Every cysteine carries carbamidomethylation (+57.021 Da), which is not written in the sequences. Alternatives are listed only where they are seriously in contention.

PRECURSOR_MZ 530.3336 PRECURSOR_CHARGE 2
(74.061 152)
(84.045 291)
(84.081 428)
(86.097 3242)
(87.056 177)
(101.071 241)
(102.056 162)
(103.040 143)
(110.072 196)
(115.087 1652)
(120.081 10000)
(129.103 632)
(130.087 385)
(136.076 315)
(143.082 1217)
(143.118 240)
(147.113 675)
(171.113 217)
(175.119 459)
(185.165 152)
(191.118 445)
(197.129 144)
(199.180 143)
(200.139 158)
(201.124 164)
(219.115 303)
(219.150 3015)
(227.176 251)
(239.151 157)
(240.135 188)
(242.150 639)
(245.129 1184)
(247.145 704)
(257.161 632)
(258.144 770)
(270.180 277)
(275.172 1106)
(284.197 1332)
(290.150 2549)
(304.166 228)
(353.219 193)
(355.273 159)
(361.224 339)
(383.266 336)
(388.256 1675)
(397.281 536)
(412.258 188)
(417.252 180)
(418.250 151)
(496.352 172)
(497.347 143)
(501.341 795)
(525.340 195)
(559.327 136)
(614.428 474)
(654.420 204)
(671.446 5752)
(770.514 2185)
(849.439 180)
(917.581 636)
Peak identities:
* 147.113 = y(1) +K
* 275.172 = y(2) +Q
* 388.256 = y(3) +L
* 501.341 = y(4) +I
* 614.428 = y(5) +L
* 671.446 = y(6) +G
* 770.514 = y(7) +V
* 917.581 = y(8) +F
* 143.082 = b(2) +AA
* 290.150 = b(3) +F
* 559.327 = b(6) +VGL
* 129.103 = y(1)-H2O
* 130.087 = y(1)-NH3
* 257.161 = y(2)-H2O
* 258.144 = y(2)-NH3
* 654.420 = y(6)-NH3
* 115.087 = a(2)
* 143.118 = int. GL-CO
* 171.113 = int. GL
* 191.118 = int. AF-CO
* 199.180 = int. LI-CO
* 219.115 = int. AF
* 219.150 = int. FV-CO
* 227.176 = int. LI
* 242.150 = int. LQ
* 247.145 = int. FV
* 270.180 = int. VGL
* 284.197 = int. GLI
* 304.166 = int. FVG
* 383.266 = int. VGLI
* 397.281 = int. GLIL
* 417.252 = int. FVGL
* 84.045 = immonium Q-NH3
* 84.081 = immonium K-NH3
* 86.097 = immonium L/I
* 101.071 = immonium Q
* 120.081 = immonium F
First choice: AAFVGLILQK [confident, 99%]
Modifications: none
Elemental formula: C51H86N12O12
Calculated monoisotopic mass: 1058.6488 Da
Precursor mass error: +3.6 ppm
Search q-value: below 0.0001
Measured neutral mass: 1058.653 Da
Stretches of unproven order: none

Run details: Sample source (organism): Burkholderia sp. H5.7(2011). Conditions of this sample: strain: SRS-46; genome: SAMN08567954; material: cells; treatment: untreated (no uranium); dose: 0 µM uranium; time: 1 day; medium: 4 M medium with 0.04% yeast extract. The digest was prepared with trypsin. Spectra from Q Exactive.